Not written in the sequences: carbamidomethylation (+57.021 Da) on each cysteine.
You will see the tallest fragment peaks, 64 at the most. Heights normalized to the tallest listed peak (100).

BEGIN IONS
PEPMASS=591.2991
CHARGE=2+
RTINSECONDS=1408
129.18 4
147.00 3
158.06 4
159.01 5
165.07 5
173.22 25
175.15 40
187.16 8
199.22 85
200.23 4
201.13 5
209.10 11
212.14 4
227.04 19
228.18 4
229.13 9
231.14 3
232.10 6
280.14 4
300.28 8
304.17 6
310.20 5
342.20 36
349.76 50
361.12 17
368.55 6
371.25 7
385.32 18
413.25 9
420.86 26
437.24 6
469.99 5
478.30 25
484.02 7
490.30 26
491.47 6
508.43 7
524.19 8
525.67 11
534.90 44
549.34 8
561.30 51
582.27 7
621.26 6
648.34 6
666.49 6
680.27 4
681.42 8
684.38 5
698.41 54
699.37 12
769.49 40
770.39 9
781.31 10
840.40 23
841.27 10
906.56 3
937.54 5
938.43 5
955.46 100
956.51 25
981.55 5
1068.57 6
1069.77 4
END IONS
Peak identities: 175.15 (y(1)); 361.12 (y(3)); 490.30 (y(4)); 561.30 (y(5)); 698.41 (y(6)); 349.76 (y(6)²⁺); 769.49 (y(7)); 840.40 (y(8)); 420.86 (y(8)²⁺); 955.46 (y(9)); 478.30 (y(9)²⁺); 1068.57 (y(10)); 534.90 (y(10)²⁺); 342.20 (b(3)); 413.25 (b(4)); 621.26 (b(6)); 158.06 (y(1)-NH3); 680.27 (y(6)-H2O); 937.54 (y(9)-H2O); 938.43 (y(9)-NH3); 209.10 (b(2)-H2O); 199.22 (a(2)); 385.32 (a(4) or y(7)²⁺); 582.27 (prec-H2O²⁺); 491.47 (y(4) M+1); 699.37 (y(6) M+1); 770.39 (y(7) M+1); 841.27 (y(8) M+1); 956.51 (y(9) M+1)
Peptide call: LIDAAHAEADR - very strong
Modified residues: none
Molecular formula: C49H80N16O18
Precursor mass error: -0.0 ppm
Explained intensity: 76%
Bond coverage: 9 of 10
Protein: Cell division initiation protein (MSMEG_2416, A0QV18)
Location: 189-199
Measured neutral mass: 1180.584 Da

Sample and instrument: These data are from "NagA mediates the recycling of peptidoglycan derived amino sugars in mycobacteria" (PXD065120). Sampled organism(s): Mycolicibacterium smegmatis. Sample details: material: whole cells; medium: Middlebrook 7H9; time: mid-exponential phase (OD600 0.8); genotype: wild type. Digestion: trypsin. The spectra were recorded on Orbitrap Fusion. Fragment masses are of low resolution, good to about 0.5 m/z.